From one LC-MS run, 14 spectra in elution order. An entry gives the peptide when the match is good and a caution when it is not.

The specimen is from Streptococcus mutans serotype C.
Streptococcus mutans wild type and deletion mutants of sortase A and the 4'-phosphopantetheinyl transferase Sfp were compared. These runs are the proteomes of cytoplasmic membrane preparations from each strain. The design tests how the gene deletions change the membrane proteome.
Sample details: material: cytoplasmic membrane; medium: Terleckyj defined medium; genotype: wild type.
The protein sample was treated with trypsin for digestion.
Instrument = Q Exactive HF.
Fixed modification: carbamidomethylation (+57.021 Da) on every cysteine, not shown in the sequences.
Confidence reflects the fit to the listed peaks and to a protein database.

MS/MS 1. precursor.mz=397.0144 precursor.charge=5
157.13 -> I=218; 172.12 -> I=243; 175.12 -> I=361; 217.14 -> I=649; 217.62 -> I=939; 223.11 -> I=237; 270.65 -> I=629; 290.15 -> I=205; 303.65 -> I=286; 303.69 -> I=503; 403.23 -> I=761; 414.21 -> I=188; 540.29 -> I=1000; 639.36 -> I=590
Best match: MIASYHRPTTALVHLDR
ID confidence: highly likely, 90%
Precursor error: -0.4 ppm
Explained intensity: 62%
Observed mass: 1980.036 Da
Residues whose order the peaks leave open: M1-L12
Marked peaks:
y1: 175.12
a2: 217.14
y4^2+: 270.65
y2: 290.15
y3: 403.23
y4: 540.29
y5: 639.36

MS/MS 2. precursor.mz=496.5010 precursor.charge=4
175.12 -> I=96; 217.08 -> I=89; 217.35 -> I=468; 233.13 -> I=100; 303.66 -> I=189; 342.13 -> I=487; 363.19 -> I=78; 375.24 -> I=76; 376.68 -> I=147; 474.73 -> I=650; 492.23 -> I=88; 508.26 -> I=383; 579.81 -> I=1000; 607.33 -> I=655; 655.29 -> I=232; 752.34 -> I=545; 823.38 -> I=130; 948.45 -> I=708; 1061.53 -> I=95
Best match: RVHDVPEDLVAPYESEK
ID confidence: almost certain, 99%
Precursor error: +0.2 ppm
Explained intensity: 69%
Observed mass: 1981.975 Da
Residues whose order the peaks leave open: R1-D4, P6-D8, S15-K17
Marked peaks:
internal ES: 217.08
internal PED: 342.13
y3: 363.19
y6^2+: 376.68
b8^2+: 474.73
y4: 492.23
b4: 508.26
b5: 607.33
y5: 655.29
y6: 752.34
y7: 823.38
b8: 948.45
b9: 1061.53

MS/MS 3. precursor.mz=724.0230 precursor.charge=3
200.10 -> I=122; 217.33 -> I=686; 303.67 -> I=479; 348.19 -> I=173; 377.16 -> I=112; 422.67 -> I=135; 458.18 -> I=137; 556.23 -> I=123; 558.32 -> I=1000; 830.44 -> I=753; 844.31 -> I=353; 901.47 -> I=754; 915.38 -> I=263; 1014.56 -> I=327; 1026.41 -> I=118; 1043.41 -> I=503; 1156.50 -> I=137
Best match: TPNNECQAQIIAGSQPLSNK
ID confidence: highly likely, 90%
Precursor error: -0.6 ppm
Explained intensity: 69%
Observed mass: 2169.047 Da
Residues whose order the peaks leave open: T1-E5, C6-Q7, A8-Q9, G13-Q15, P16-L17, S18-K20
Marked peaks:
internal QA: 200.10
y3: 348.19
b5: 556.23
y5: 558.32
y8: 830.44
b7: 844.31
y9: 901.47
y10: 1014.56
b9: 1043.41
b10: 1156.50

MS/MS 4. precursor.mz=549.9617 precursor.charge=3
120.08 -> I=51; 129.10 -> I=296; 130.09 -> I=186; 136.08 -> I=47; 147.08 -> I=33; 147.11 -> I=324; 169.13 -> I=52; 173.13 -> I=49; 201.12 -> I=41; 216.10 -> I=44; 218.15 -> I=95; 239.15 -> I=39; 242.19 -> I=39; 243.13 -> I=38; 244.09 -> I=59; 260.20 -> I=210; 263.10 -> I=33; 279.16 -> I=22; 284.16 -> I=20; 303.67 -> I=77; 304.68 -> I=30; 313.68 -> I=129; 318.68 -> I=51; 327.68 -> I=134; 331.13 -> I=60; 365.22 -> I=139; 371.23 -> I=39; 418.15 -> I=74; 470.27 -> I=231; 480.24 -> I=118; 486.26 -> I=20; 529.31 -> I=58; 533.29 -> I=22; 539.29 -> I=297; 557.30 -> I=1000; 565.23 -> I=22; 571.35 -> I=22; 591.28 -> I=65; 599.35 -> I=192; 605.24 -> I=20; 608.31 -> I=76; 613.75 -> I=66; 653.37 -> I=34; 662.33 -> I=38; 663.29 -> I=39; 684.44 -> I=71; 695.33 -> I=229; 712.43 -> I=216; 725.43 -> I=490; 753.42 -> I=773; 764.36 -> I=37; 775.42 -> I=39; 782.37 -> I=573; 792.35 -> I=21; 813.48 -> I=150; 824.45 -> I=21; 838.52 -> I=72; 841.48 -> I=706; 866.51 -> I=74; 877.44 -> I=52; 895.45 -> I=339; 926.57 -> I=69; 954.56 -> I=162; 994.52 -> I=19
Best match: VRVDSPVLSSQDFAK
ID confidence: almost certain, 99%
Precursor error: +0.3 ppm
Explained intensity: 70%
Observed mass: 1646.863 Da
Residues whose order the peaks leave open: V1-D4
Marked peaks:
immonium F: 120.08
y1-H2O: 129.10
y1-NH3: 130.09
y1: 147.11
y2-NH3: 201.12
internal SQ: 216.10
y2: 218.15
b2-NH3: 239.15
internal QD: 244.09
internal DF: 263.10
b5^2+: 279.16
b6-H2O^2+: 318.68
b6^2+: 327.68
internal SQD: 331.13
y3: 365.22
internal SSQD: 418.15
b4: 470.27
y4: 480.24
a5: 529.31
b5-H2O: 539.29
b5: 557.30
y5-NH3: 591.28
y5: 608.31
y6: 695.33
a7: 725.43
b7: 753.42
y7-H2O: 764.36
y7: 782.37
a8: 838.52
b8: 866.51
y8-H2O: 877.44
y8: 895.45
y9: 994.52

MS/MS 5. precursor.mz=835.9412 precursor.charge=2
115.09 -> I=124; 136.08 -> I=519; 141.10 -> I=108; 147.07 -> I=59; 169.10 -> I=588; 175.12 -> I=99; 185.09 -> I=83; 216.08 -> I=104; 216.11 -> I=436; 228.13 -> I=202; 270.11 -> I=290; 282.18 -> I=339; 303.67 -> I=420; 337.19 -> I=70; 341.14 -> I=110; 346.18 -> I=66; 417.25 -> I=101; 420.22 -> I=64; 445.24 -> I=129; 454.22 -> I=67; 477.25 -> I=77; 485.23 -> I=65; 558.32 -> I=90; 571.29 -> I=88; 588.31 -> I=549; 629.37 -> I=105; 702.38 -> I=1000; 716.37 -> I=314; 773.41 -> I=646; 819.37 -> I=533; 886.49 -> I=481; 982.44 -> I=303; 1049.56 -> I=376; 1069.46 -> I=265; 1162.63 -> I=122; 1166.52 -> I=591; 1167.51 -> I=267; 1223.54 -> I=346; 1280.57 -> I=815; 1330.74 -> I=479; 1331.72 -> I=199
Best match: GDPAPALYLAPSQTAAK
ID confidence: highly likely, 90%
Precursor error: +0.2 ppm
Explained intensity: 40%
Observed mass: 1669.868 Da
Residues whose order the peaks leave open: G1-P3, P5-L7, P11-K17
Marked peaks:
immonium Y: 136.08
b3: 270.11
internal PAL: 282.18
internal PAPA: 337.19
b4: 341.14
internal PALY: 445.24
internal PSQTA: 485.23
internal PALYL: 558.32
internal PALYLA: 629.37
y7: 702.38
y8: 773.41
y9: 886.49
y10: 1049.56
y13: 1330.74

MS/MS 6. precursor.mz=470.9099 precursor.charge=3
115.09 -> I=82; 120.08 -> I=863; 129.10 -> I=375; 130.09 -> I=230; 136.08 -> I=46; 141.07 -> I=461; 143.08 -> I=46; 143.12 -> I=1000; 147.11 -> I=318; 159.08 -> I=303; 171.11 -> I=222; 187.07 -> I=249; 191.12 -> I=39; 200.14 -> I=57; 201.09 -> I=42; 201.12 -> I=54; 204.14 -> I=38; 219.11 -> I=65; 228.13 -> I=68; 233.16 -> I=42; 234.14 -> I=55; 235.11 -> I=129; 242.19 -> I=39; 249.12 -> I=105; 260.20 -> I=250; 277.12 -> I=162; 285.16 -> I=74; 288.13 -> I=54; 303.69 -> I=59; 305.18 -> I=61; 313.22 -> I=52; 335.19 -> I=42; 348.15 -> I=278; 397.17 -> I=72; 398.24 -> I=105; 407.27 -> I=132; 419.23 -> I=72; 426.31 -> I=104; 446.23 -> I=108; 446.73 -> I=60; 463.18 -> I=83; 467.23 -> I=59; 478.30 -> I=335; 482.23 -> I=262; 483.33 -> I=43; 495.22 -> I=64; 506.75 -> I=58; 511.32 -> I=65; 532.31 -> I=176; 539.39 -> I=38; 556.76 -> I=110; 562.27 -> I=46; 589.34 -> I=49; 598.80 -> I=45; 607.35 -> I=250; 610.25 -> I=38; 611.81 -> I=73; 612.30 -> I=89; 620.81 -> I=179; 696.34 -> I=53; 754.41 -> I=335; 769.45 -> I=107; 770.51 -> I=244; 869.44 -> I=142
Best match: no peptide assigned
Observed mass: 1409.708 Da

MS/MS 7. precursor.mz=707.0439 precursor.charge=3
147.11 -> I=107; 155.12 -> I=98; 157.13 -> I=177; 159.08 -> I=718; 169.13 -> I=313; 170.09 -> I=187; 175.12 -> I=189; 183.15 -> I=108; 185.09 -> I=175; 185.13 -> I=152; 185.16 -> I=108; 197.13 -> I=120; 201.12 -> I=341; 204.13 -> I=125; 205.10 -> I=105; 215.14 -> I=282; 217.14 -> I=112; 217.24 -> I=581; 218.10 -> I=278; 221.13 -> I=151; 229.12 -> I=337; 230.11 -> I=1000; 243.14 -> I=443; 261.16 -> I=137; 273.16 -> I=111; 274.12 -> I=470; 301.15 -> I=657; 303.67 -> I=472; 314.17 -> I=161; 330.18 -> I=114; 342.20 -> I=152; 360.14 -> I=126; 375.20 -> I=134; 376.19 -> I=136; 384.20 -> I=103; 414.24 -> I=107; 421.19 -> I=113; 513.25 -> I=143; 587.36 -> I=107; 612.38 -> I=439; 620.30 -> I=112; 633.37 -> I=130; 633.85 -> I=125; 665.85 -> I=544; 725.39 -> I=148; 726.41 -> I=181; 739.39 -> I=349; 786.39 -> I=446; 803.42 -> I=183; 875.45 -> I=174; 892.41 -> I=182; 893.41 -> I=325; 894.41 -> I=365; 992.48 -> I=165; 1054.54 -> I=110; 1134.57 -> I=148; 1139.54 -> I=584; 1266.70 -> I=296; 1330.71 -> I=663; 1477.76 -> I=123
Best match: TGAAIEVFPVEDLNM[+15.9949]IQKK
ID confidence: highly likely, 90%
Precursor error: +3.2 ppm
Explained intensity: 32%
Observed mass: 2118.110 Da
Residues whose order the peaks leave open: T1-G2, E6-V7, P9-K18
Marked peaks:
y1: 147.11
b2: 159.08
b3: 230.11
a4: 273.16
b4: 301.15
internal AIE: 314.17
internal IEV: 342.20
internal EVF: 376.19
b5: 414.24
y11-CH4SO^2+: 633.85
y11^2+: 665.85
y12^2+: 739.39
y11: 1330.71
y12: 1477.76

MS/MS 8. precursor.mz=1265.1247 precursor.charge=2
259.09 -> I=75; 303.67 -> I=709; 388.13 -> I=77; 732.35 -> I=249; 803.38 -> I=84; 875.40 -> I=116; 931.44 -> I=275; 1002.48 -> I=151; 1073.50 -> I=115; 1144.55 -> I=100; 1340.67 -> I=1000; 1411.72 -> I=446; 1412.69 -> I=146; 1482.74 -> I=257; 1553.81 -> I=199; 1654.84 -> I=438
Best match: AIEEEFGVTAAAPVAAAGAAGGEEAAAK
ID confidence: highly likely, 90%
Precursor error: -1.8 ppm
Explained intensity: 76%
Observed mass: 2528.235 Da
Residues whose order the peaks leave open: A1-V8, T9-A10, P13-V14, G18-A19, G21-K28
Marked peaks:
internal EE: 259.09
internal EEE: 388.13
y8: 732.35
y9: 803.38
b8: 875.40
y11: 931.44
y12: 1002.48
y13: 1073.50
y14: 1144.55
y16: 1340.67
y17: 1411.72
y18: 1482.74
y20: 1654.84

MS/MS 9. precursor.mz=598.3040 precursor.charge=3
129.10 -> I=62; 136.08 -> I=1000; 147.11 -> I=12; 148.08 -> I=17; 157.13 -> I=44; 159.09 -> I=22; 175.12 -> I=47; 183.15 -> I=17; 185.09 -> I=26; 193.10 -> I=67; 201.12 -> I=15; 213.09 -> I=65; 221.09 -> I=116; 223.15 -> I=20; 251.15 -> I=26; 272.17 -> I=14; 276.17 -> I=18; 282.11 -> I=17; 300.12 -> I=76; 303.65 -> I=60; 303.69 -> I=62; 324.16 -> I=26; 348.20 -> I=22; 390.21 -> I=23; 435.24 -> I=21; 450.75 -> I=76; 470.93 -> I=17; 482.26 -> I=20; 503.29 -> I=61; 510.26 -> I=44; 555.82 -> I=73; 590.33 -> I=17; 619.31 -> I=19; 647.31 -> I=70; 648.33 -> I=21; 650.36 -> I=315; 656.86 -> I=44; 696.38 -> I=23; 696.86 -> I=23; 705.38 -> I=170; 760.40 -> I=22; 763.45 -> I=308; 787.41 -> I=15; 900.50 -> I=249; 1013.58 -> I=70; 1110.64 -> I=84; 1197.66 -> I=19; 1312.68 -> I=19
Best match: YGYPDSPLHIFINTR
ID confidence: almost certain, 99%
Precursor error: -2.4 ppm
Explained intensity: 87%
Observed mass: 1791.890 Da
Residues whose order the peaks leave open: Y1-G2
Marked peaks:
immonium Y: 136.08
y1: 175.12
internal SP: 185.09
a2: 193.10
internal PD: 213.09
b2: 221.09
internal LH-CO: 223.15
internal LH: 251.15
y2: 276.17
internal PDS-H2O: 282.11
internal PDS: 300.12
internal PLH: 348.20
y3: 390.21
y7^2+: 450.75
y4: 503.29
internal PDSPL: 510.26
y9^2+: 555.82
y10-H2O^2+: 590.33
internal PDSPLH: 647.31
y5: 650.36
y11^2+: 656.86
y12-H2O^2+: 696.38
y12-NH3^2+: 696.86
y12^2+: 705.38
y6: 763.45
y7: 900.50
y8: 1013.58
y9: 1110.64
y10: 1197.66
y11: 1312.68

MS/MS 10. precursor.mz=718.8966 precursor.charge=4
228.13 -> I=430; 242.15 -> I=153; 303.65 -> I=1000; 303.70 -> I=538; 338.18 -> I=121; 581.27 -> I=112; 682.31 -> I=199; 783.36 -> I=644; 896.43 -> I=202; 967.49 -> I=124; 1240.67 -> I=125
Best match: LQELGLTKEDIPKIVEVALTTNEYR
ID confidence: highly likely, 90%
Precursor error: -0.7 ppm
Explained intensity: 46%
Observed mass: 2871.557 Da
Residues whose order the peaks leave open: L1-Q2, E3-I11, P12-V17, N22-E23, Y24-R25
Marked peaks:
b2: 242.15
y2: 338.18
y4: 581.27
y5: 682.31
y6: 783.36
y7: 896.43
y8: 967.49
b11: 1240.67

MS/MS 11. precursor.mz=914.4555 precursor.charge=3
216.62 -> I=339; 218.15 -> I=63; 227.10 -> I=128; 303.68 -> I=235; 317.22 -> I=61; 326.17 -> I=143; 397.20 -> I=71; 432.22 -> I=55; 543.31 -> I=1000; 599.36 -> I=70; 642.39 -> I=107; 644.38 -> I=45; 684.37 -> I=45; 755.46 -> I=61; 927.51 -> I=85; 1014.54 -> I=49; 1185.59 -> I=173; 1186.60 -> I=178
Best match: LGFNLVGYGCTTCIGNSGDLVPEVAK
ID confidence: highly likely, 90%
Precursor error: +9.0 ppm
Explained intensity: 72%
Observed mass: 2740.345 Da
Residues whose order the peaks leave open: L1-N4, L5-V6, G7-I14, G15-N16, G18-D19, P22-E23, A25-K26
Marked peaks:
y2: 218.15
internal PE: 227.10
y3: 317.22
internal VPE: 326.17
internal PEVA: 397.20
b4: 432.22
y5: 543.31
y6: 642.39
b6: 644.38
b7-NH3: 684.37
y7: 755.46
y9: 927.51
y10: 1014.54
y12: 1185.59

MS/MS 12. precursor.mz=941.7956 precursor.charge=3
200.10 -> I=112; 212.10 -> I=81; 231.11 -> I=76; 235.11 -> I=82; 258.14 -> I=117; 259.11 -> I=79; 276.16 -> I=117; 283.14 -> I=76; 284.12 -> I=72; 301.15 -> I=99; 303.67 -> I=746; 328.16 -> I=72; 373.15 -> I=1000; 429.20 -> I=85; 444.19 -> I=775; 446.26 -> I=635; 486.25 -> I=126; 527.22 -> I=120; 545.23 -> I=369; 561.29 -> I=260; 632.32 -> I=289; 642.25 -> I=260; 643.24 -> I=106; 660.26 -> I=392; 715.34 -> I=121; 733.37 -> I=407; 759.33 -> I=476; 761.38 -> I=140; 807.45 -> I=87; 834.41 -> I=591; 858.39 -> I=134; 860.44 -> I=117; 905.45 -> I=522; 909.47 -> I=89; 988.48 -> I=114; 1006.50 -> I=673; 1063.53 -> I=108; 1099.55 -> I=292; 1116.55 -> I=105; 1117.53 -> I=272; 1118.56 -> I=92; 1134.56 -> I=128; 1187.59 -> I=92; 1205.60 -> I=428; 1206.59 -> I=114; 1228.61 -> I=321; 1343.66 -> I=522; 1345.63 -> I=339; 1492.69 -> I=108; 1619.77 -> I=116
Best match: [-17.0265]-QFNATDVVKLEDFQAQTATTADGIEK
ID confidence: almost certain, 99%
Precursor error: +1.4 ppm
Explained intensity: 78%
Observed mass: 2822.365 Da
Residues whose order the peaks leave open: Q1-F2, K9-E11, F13-Q14, G23-I24, E25-K26
Marked peaks:
internal QA: 200.10
a2: 231.11
y2-H2O: 258.14
b2: 259.11
y2: 276.16
internal AQT-H2O: 283.14
internal AQT: 301.15
internal QAQ: 328.16
b3: 373.15
b4: 444.19
y4: 446.26
internal KLED: 486.25
b5-H2O: 527.22
b5: 545.23
y5: 561.29
y6: 632.32
b6-H2O: 642.25
b6-NH3: 643.24
b6: 660.26
y7: 733.37
b7: 759.33
y8: 834.41
b8: 858.39
y9: 905.45
y10-H2O: 988.48
y10: 1006.50
y11-H2O: 1116.55
y11-NH3: 1117.53
y11: 1134.56
y12-H2O: 1187.59
y12: 1205.60
b11: 1228.61
b12: 1343.66

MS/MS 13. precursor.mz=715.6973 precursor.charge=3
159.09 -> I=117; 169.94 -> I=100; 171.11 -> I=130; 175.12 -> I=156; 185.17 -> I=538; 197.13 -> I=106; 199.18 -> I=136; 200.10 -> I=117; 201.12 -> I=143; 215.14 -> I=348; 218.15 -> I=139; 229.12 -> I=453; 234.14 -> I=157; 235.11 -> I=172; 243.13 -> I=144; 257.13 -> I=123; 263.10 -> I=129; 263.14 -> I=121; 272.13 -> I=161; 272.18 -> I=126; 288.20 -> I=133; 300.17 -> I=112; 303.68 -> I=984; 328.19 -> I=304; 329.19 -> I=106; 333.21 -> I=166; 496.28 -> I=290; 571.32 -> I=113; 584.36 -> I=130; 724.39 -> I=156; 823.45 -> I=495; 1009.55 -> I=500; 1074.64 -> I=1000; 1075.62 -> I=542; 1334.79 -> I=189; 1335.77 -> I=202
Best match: IWGFDSDTTISVVEVYVSK
ID confidence: highly likely, 90%
Precursor error: +1.1 ppm
Explained intensity: 23%
Observed mass: 2144.070 Da
Residues whose order the peaks leave open: I1-W2, G3-I10, S11-V12, E14-V15, S18-K19
Marked peaks:
immonium W: 159.09
y2: 234.14
a2: 272.18
b2: 300.17
y3: 333.21
y4: 496.28
y6: 724.39
y7: 823.45
y9: 1009.55

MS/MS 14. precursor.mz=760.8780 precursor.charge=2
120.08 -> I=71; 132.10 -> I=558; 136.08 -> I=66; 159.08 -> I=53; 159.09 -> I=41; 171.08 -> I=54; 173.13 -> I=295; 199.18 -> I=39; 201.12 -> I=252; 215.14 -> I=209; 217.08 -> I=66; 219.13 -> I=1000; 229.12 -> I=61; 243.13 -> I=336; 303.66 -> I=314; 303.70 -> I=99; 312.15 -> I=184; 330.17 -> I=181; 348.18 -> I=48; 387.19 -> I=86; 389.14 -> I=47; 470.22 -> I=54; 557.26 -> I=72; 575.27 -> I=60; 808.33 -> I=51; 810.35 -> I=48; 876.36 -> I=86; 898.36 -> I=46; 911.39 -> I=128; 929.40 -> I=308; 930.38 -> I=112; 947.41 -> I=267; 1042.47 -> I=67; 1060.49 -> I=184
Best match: TGLDTSWDAILESL
ID confidence: almost certain, 99%
Precursor error: +0.6 ppm
Explained intensity: 71%
Observed mass: 1519.741 Da
Residues whose order the peaks leave open: T1-G2, L3-D4, T5-S6, W7-A9
Marked peaks:
y1: 132.10
b2: 159.08
immonium W: 159.09
y2-H2O: 201.12
internal LE-CO: 215.14
internal DT: 217.08
y2: 219.13
internal LD: 229.12
internal LE: 243.13
y3-H2O: 330.17
y3: 348.18
b4: 387.19
internal SWD: 389.14
b5-H2O: 470.22
b6-H2O: 557.26
b6: 575.27
b9-H2O: 929.40
b9: 947.41
b10-H2O: 1042.47
b10: 1060.49